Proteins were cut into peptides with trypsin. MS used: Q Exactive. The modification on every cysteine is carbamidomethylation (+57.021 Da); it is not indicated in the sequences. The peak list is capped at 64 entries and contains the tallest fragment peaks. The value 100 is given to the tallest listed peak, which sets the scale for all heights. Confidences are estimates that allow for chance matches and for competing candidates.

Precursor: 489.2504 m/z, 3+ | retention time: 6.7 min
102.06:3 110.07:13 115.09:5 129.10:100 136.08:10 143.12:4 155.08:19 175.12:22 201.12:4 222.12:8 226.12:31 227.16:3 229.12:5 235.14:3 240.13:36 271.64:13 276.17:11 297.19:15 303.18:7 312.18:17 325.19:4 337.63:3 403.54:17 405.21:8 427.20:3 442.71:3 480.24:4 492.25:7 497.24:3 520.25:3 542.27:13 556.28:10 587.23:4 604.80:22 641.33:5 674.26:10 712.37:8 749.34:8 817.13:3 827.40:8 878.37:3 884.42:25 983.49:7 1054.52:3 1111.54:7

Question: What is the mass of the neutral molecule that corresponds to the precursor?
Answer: Applying (m/z − 1.00728) × 3 yields 1464.729 Da.

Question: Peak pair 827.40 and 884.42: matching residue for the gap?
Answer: The observed gap, 57.02, agrees with the residue mass of glycine (G), 57.02.

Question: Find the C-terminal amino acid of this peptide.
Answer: R, arginine.

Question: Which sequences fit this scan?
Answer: EKPGAVGDAVHETR 99%

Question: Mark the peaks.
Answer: 175.12 is y1; 276.17 is y2; 405.21 is y3; 542.27 is y4; 271.64 is y4++; 641.33 is y5; 712.37 is y6; 827.40 is y7; 884.42 is y8; 442.71 is y8++; 983.49 is y9; 492.25 is y9++; 1054.52 is y10; 1111.54 is y11; 556.28 is y11++; 604.80 is y12++; 403.54 is y12+++; 240.13 is b2-H2O; 102.06 is a1; 155.08 is internal PG; 226.12 is internal PGA; 325.19 is internal PGAV; 110.07 is H immonium